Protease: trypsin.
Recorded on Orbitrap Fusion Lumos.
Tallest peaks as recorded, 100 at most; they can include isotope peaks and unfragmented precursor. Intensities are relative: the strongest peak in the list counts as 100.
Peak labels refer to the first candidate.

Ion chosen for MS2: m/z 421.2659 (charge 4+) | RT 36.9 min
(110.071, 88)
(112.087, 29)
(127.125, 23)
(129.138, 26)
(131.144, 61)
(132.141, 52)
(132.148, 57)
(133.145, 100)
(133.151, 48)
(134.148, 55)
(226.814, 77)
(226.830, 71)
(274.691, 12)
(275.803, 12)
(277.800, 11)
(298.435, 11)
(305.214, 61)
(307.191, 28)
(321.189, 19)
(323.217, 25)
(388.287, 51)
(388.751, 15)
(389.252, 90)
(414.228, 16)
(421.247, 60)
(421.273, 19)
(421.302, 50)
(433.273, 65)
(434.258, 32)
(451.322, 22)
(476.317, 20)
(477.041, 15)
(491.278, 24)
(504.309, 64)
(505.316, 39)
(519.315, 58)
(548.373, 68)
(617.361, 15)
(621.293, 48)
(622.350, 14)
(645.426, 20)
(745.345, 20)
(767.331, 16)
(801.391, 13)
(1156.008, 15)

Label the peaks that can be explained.
  451.322 y_1
  548.373 y_2
  274.691 y_2²⁺
  645.426 y_3
  323.217 y_3²⁺
  434.258 b_1
  491.278 b_2
  519.315 b_4²⁺
  305.214 tag ion
  127.125 reporter ion
  129.138 reporter ion
  131.144 reporter ion
  132.141 reporter ion
  132.148 reporter ion
  133.145 reporter ion
  133.151 reporter ion
  134.148 reporter ion

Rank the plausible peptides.
* [TMTpro]-EGNK[TMTpro]PPK[TMTpro] [confident, 99%]

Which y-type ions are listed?
y1, y2 and y3.